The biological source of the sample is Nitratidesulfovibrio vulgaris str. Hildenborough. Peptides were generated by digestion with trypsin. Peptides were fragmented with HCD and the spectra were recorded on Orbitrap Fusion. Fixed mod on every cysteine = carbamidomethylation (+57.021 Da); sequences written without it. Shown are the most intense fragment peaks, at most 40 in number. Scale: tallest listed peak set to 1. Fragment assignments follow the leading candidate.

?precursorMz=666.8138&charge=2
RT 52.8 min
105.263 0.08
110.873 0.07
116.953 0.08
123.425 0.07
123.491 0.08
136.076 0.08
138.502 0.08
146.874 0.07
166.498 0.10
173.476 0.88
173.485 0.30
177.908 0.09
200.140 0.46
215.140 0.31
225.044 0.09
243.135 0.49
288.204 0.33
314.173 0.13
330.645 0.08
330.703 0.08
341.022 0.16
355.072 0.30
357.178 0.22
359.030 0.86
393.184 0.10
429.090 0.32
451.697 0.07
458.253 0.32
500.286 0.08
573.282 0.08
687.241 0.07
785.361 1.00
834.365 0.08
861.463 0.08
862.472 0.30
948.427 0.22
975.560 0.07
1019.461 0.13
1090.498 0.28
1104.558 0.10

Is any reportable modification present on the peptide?
The answer is no.

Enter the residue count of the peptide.
Its length is 11 residues.

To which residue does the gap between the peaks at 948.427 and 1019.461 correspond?
It works out to 71.034, which fits alanine (A) (residue mass 71.037).

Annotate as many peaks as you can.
{"imm. Y": 136.076, "a2+": 215.140, "b2+": 243.135, "b3+": 314.173, "y6++": 393.184, "y3+": 458.253, "y4+": 573.282, "y6+": 785.361, "y7+": 948.427, "y8+": 1019.461, "y9+": 1090.498}

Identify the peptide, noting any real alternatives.
LEAAYPDDWPR
Conf.: 99%